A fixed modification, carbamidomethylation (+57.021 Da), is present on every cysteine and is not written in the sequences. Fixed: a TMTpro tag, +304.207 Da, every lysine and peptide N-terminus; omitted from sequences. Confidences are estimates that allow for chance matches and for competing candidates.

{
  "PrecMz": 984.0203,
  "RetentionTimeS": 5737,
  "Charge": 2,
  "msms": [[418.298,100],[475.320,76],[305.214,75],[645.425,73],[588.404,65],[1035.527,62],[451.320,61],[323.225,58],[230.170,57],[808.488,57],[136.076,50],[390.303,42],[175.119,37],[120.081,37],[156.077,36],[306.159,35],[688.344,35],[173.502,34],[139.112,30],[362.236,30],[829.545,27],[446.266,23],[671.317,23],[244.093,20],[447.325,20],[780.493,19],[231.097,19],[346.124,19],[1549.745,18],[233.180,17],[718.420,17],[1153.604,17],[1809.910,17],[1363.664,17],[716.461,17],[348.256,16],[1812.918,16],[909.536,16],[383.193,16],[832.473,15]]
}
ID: LWNVDTFVPVGEMR (very high)
Mods: only the fixed ones; Molecular formula: C84[13C]7H140N20[15N]2O24S; Explained intensity: 36%; Cleavages seen: 7 of 13; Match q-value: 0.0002; Protein: Kinesin-like protein KIF21A (Kif21a, D3ZCG2); Protein's organism: Rattus norvegicus; Observed mass: 1966.026 Da; Residues whose order the peaks leave open: V4-D5, T6-V8, P9-E12
Identified fragments:
175.119	y1 +R
306.159	y2 +M
688.344	y6
1035.527	y9 +TFV
1363.664	y12 +NVD
1549.745	y13 +W
418.298	b1 +L
718.420	b3 +WN
671.317	y6-17
390.303	a1
383.193	PVGE internal
120.081	imm F
305.214	tag ion

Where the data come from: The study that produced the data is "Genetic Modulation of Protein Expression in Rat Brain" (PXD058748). Origin (species): Rattus norvegicus. Sample conditions: material: whole brain. The protease used was trypsin. The mass spectrometer used was Orbitrap Fusion, with HCD as the fragmentation method.